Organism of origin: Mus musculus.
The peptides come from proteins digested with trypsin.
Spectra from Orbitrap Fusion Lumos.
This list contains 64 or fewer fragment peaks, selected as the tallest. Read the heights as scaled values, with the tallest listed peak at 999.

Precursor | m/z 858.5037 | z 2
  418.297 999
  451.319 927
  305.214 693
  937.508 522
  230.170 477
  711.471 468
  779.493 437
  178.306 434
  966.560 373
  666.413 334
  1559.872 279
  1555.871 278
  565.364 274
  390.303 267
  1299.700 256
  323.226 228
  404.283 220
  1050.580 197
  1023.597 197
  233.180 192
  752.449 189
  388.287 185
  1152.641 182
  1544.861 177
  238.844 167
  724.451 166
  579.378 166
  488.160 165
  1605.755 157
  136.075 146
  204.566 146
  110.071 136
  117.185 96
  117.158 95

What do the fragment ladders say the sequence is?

The precursor m/z of 858.5037 at charge 2+ translates to a neutral mass of 1714.993 Da.

Starting from water plus a proton (19.018), the y series reads from the C-terminus:
y1 451.319: +432.301 = K(+304.21)
y2 579.378: +128.059 = Q
y3 666.413: +87.035 = S
y4 779.493: +113.080 = L/I
Last y -> MH+ (whole peptide): 936.51 = a gap of unknown composition

The b series goes from the N-terminus, and its starting value is a proton (1.007):
b1 418.297: +417.290 = L/I with the terminal +304.21
b2 565.364: +147.067 = F
b? 937.508: +372.144 = a mass that would fit W + W

These singly charged ions give only part of the sequence: (tmtpro)-LF(372.144 Da)LSQK(tmtpro). Each L may be isoleucine.

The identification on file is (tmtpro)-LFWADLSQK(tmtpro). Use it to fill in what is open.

- WAD: calculated 372.143, observed 372.144
The peptide's calculated mass is 1714.990 Da.

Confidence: 99%
Peak identities: b1 418.297 | y1 451.319 | cleaved tag 305.214 | b5 937.508 | y4 779.493 | y3 666.413 | b2 565.364 | a1 390.303 | y2 579.378